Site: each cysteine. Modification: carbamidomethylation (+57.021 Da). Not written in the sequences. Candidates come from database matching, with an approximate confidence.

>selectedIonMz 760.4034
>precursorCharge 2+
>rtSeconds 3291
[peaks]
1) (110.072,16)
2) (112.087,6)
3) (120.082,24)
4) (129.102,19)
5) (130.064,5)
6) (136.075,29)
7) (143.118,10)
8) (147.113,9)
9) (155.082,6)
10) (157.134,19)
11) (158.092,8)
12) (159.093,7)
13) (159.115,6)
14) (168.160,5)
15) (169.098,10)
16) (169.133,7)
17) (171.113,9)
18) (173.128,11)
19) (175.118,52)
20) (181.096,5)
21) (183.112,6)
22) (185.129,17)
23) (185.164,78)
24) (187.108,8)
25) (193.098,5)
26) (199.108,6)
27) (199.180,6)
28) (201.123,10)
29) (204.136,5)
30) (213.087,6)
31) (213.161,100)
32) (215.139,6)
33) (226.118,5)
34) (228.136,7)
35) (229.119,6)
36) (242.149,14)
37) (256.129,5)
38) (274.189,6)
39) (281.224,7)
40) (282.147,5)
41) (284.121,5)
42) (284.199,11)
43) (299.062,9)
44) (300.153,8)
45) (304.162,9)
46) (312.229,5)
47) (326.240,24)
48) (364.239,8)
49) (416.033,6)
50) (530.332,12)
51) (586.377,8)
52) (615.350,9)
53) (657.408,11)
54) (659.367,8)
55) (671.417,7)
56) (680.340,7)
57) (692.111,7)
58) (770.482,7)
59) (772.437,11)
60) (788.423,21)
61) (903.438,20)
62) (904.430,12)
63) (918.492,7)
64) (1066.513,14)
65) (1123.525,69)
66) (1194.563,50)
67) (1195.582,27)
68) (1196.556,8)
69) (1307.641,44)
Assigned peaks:
  112.087 R-NH3 immonium
  136.075 Y immonium
  157.134 LA-CO internal
  158.092 y1-NH3
  175.118 y1
  185.129 LA internal
  185.164 a2
  213.161 b2
  242.149 LAG internal
  284.199 VLA internal
  304.162 y2
  326.240 b3
  530.332 y4
  659.367 y5
  788.423 y6
  903.438 y7
  1066.513 y8
  1123.525 y9
  1194.563 y10
  1307.641 y11
Best candidate: IVLAGYDEELLER
Match probability: 0.99
Monoisotopic mass: 1518.7930 Da
Matched intensity: 60%
Backbone bonds with an ion: 10 of 12
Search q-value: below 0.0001

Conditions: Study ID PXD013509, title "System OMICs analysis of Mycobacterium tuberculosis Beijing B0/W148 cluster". Sample origin: Mycobacterium tuberculosis. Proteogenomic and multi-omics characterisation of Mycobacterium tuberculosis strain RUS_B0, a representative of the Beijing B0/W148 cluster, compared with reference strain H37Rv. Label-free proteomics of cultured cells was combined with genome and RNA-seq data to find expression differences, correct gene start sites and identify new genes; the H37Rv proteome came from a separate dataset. Experimental condition: material: cells; medium: Middlebrook 7H9 with OADC; extract: whole-cell lysate, in-gel trypsin digest. Digestion enzyme: trypsin. The instrument used was Q Exactive.